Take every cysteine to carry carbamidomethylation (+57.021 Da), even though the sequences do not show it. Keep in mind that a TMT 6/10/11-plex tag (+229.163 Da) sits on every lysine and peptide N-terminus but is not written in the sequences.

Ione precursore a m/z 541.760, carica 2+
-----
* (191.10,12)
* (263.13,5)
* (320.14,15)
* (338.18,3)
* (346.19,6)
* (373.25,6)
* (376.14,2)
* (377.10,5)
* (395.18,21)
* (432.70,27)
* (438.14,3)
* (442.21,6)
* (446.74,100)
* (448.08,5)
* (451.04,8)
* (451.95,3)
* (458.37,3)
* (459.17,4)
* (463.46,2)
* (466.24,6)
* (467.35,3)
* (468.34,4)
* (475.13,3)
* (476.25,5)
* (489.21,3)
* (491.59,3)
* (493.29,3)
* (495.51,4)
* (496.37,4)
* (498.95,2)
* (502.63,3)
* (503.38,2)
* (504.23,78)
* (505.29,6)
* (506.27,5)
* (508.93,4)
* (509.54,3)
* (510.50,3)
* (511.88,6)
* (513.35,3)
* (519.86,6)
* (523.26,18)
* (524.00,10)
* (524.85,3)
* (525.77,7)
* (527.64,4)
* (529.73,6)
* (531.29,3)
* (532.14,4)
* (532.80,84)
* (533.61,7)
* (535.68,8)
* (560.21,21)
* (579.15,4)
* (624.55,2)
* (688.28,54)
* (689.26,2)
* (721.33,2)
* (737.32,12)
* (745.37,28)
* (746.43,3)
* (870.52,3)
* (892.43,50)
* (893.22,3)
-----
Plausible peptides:
- CGLQGFDG - 98%
Modified residues: only the fixed ones
Molecular formula: C43[13C]4H72N11[15N]O15S
Monoisotopic mass: 1081.5065 Da
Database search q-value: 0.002
Observed mass: 1081.505 Da
Termini: one end was not made by the enzyme
Residues whose order the peaks leave open: C1-L3, D7-G8
Ions assigned: 532.80 parent-18(2+), 688.28 b4, 892.43 b6, 745.37 b5, 395.18 y4, 560.21 b3, 523.26 y5, 320.14 y3-18, 191.10 y2, 377.10 y4-18, 338.18 y3, 746.43 b5 M+1, 689.26 b4 M+1

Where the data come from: The sample was taken from Rattus norvegicus. Recorded for this sample: strain: Han Wistar (RjHan:WI); time: 12 weeks on diet; diet: CDAA and CSAA animals mixed in one TMT plex. The peptides result from digestion with trypsin. MS2 spectra: CID, acquired on Orbitrap Fusion Lumos. The fragment scans are low resolution (about ±0.5 m/z).